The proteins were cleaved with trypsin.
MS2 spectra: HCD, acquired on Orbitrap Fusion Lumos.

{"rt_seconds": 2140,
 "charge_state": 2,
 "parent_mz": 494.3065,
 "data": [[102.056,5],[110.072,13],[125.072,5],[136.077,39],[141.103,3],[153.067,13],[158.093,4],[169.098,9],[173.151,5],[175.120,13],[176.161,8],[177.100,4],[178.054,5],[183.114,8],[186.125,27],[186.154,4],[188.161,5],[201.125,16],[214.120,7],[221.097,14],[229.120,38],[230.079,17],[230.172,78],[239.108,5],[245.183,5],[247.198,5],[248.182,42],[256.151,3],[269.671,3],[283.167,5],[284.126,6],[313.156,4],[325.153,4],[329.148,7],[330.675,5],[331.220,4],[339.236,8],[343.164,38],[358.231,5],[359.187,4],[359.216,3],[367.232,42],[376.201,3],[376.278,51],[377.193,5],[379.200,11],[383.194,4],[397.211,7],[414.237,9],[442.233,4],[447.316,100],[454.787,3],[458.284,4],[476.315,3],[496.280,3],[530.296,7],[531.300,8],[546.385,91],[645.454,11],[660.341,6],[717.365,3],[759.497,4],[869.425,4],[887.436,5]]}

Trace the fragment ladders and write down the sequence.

The precursor sits at m/z 494.3065 with charge 2+, so the neutral mass is 986.598 Da.

y ions read from the C-terminal end; the starting point is water plus a proton (19.018):
y1 376.278: +357.260 = K(+229.16)
y2 447.316: +71.038 = A
y3 546.385: +99.069 = V
y4 645.454: +99.069 = V
y5 759.497: +114.043 = N
End of the y ladder to MH+: 228.11 = maybe D + L/I, or E + V, or M + P; order not shown

In the b series, reading runs from the N-terminus and begins at a proton (1.007):
b2 229.120: +228.113 = maybe D + L/I, or E + V, or M + P; order not shown
b3 343.164: +114.044 = N
b4 442.233: +99.069 = V
Whole peptide (MH+, less water) minus the last b ion: 527.36 = an unread stretch

These steps get as far as [gap 228.113]NVVAK(+229.16), leaving the gaps open.

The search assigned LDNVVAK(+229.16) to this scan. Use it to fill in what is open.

The gap of 228.113 is LD, calculated 228.111.
The peptide's calculated mass is 986.596 Da.

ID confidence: confident, 98%
Annotated peaks:
186.125,int(NV-28)
201.125,a2
214.120,int(NV)
229.120,b2
230.079,int(DN)
230.172,whole tag
325.153,b3-18
329.148,int(DNV)
343.164,b3
376.278,y1
414.237,a4
442.233,b4
447.316,y2
546.385,y3
645.454,y4
759.497,y5